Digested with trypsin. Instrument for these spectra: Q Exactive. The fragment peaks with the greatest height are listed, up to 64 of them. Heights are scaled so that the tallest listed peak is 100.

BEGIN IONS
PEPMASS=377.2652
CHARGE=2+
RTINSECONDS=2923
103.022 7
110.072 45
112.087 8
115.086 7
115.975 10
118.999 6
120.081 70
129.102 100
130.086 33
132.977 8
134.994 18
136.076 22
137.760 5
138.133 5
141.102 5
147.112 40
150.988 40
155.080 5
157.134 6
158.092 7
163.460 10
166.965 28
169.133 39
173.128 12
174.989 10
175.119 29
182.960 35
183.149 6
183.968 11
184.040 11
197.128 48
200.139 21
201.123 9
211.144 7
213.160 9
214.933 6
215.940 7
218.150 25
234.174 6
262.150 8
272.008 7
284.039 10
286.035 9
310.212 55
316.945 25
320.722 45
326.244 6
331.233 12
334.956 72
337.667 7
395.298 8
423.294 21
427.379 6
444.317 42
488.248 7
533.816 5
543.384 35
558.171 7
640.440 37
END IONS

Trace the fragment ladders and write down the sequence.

The precursor m/z of 377.2652 at charge 2+ translates to a neutral mass of 752.516 Da.

Beginning at water plus a proton (19.018), read the y ions from the C-terminus:
y1 147.112: +128.094 = K
y2 218.150: +71.038 = A
y3 331.233: +113.083 = L/I
y4 444.317: +113.084 = L/I
y5 543.384: +99.067 = V
y6 640.440: +97.056 = P
Subtract the last y ion from the whole peptide (MH+): 113.08 = L/I

The b ions, taken from the N-terminus, build up from a proton (1.007):
b2 211.144: +210.137 = a gap that fits L/I + P (order open)
b3 310.212: +99.068 = V
b4 423.294: +113.082 = L/I
Taking water and the last b ion from MH+ leaves 312.22 = tentatively R + R

Peptide match IPVLLAK; calc. mass 752.516 Da. The steps do not tell L from I, so the letters chosen there are not shown by the ladders.

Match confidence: 0.99
Fragment matches: {"129.102": "y1-H2O", "130.086": "y1-NH3", "147.112": "y1", "183.149": "a2", "200.139": "y2-H2O", "201.123": "y2-NH3", "211.144": "b2", "218.150": "y2", "310.212": "b3", "320.722": "y6++", "326.244": "internal VLL", "331.233": "y3", "395.298": "a4", "423.294": "b4", "444.317": "y4", "543.384": "y5", "640.440": "y6"}